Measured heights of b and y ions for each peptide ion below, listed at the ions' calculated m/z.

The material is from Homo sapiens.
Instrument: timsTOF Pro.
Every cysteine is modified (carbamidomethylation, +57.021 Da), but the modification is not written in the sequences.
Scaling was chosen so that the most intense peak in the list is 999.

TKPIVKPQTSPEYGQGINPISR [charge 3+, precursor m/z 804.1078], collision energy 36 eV
375.2350; 443 (y3) / 471.2618; 539 (y9 2+) / 472.2878; 329 (y4) / 586.3307; 239 (y5) / 653.8719; 539 (b12 2+)
665.8411; 497 (y12 2+) / 735.4036; 628 (b13 2+) / 756.4363; 401 (y7) / 884.4948; 437 (y8) / 936.4841; 245 (y17 2+)
941.5163; 138 (y9) / 970.0178; 54 (b18 2+) / 1091.0868; 999 (y20 2+)

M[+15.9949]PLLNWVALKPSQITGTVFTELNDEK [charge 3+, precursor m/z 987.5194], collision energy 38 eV
358.1795; 401 (b3) / 471.2636; 380 (b4) / 505.2253; 462 (y4) / 585.3065; 639 (b5) / 804.4525; 999 (b14 2+)
870.4542; 455 (b7) / 934.0109; 578 (b17 2+) / 953.9915; 523 (y17 2+) / 983.5452; 544 (b18 2+) / 1054.5754; 584 (b9)
1095.5863; 380 (y20 2+) / 1182.6704; 571 (b10) / 1245.6473; 415 (y22 2+) / 1252.6056; 401 (y11) / 1358.7314; 421 (y24 2+)
1407.7228; 584 (b25 2+)

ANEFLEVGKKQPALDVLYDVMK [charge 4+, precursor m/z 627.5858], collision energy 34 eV
278.1533; 528 (y2) / 377.2217; 930 (y3) / 492.2487; 655 (y4) / 548.2914; 953 (y9 2+) / 575.2824; 919 (b5)
655.3120; 999 (y5) / 704.3250; 505 (b6) / 760.4131; 597 (y13 2+) / 768.3961; 781 (y6) / 867.4645; 562 (y7)
870.4700; 930 (b16 2+) / 967.0268; 919 (y17 2+) / 1263.6653; 390 (y11)

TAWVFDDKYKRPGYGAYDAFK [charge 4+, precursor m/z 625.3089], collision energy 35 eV
359.1714; 244 (b3) / 643.3086; 308 (y5) / 686.8541; 477 (y12 2+) / 714.3457; 552 (y6) / 768.3857; 507 (y13 2+)
832.4332; 487 (y14 2+) / 889.9467; 368 (y15 2+) / 947.4601; 999 (y16 2+) / 991.4520; 234 (y9) / 1020.9943; 517 (y17 2+)
1070.5286; 457 (y18 2+) / 1088.5048; 70 (y10) / 1372.7008; 50 (y12)

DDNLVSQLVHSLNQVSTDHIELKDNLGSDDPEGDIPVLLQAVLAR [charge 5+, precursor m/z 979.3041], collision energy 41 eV
345.1041; 243 (b3) / 458.1881; 460 (b4) / 458.3085; 634 (y4) / 529.3456; 678 (y5) / 540.3504; 999 (y10 2+)
557.2566; 374 (b5) / 596.8925; 226 (y11 2+) / 644.2886; 573 (b6) / 657.4042; 747 (y6) / 718.3624; 704 (b13 2+)
770.4883; 452 (y7) / 782.3917; 773 (b14 2+) / 883.5724; 495 (y8) / 982.6408; 565 (y9) / 1052.0087; 652 (b19 2+)
1079.6935; 695 (y10) / 1173.0720; 617 (b21 2+) / 1229.6140; 478 (b22 2+) / 1321.6747; 313 (b12)

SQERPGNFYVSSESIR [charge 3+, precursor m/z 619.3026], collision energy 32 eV
458.7172; 999 (b8 2+) / 504.2776; 628 (y4) / 591.3097; 548 (y5) / 678.3331; 628 (y12 2+) / 678.3417; 758 (y6)
756.3837; 725 (y13 2+) / 769.3588; 395 (b7) / 777.4101; 717 (y7) / 820.9050; 644 (y14 2+) / 916.4272; 435 (b8)
940.4734; 322 (y8) / 1079.4905; 540 (b9)

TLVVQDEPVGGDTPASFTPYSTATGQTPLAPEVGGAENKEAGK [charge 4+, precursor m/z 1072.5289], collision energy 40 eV
215.1390; 694 (b2) / 314.2074; 778 (b3) / 413.2758; 694 (b4) / 541.3344; 736 (b5) / 656.3614; 505 (b6)
783.9097; 999 (y16 2+) / 785.4040; 452 (b7) / 898.4629; 610 (y18 2+) / 960.4745; 400 (y10) / 977.4974; 557 (y20 2+)
981.5251; 757 (b9) / 1013.0160; 862 (y21 2+) / 1059.5430; 116 (y11) / 1063.5398; 242 (y22 2+) / 1095.5681; 379 (b11)
1237.1139; 684 (y25 2+) / 1311.6427; 705 (b13) / 1361.1720; 263 (y27 2+) / 1440.2065; 526 (y29 2+)

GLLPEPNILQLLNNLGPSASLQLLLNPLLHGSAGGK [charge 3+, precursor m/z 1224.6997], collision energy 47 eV
284.1969; 975 (b3) / 510.2922; 354 (b5) / 613.3052; 653 (y7) / 759.4435; 999 (y15 2+) / 859.5016; 781 (y17 2+)
936.5261; 427 (y10) / 938.5362; 161 (y19 2+) / 947.5560; 290 (b9) / 1050.5691; 588 (y11) / 1415.8257; 572 (b13)
1419.8136; 153 (y28 2+) / 1476.3557; 467 (y29 2+)

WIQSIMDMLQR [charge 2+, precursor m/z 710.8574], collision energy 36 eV
300.1707; 527 (b2) / 428.2292; 681 (b3) / 515.2612; 999 (b4) / 547.3021; 436 (y4) / 662.3290; 854 (y5)
793.3695; 636 (y6) / 906.4536; 844 (y7) / 993.4856; 518 (y8) / 1121.5442; 490 (y9) / 1234.6283; 518 (y10)

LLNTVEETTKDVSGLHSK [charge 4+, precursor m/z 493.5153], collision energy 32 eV
234.1448; 852 (y2) / 242.6475; 630 (y4 2+) / 371.2037; 503 (y3) / 484.2878; 476 (y4) / 485.7694; 724 (y9 2+)
536.2933; 463 (y10 2+) / 541.3093; 349 (y5) / 541.3344; 650 (b5) / 586.8171; 711 (y11 2+) / 628.3413; 999 (y6)
651.3384; 677 (y12 2+) / 715.8597; 637 (y13 2+) / 715.8723; 362 (b13 2+) / 727.4097; 583 (y7) / 765.3939; 804 (y14 2+)
842.4366; 637 (y8) / 970.5316; 463 (y9) / 1071.5793; 409 (y10) / 1172.6270; 382 (y11)

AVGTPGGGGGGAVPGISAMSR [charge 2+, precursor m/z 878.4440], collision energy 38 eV
329.1819; 983 (b4) / 464.2286; 422 (y4) / 483.2562; 227 (b6) / 597.2991; 690 (b8) / 654.3206; 235 (b9)
664.3447; 552 (y6) / 711.3420; 812 (b10) / 768.3635; 999 (b11) / 818.4189; 650 (y8) / 839.4006; 788 (b12)
917.4873; 162 (y9) / 938.4690; 455 (b13) / 988.5244; 219 (y10) / 1102.5674; 357 (y12) / 1427.7059; 317 (y17)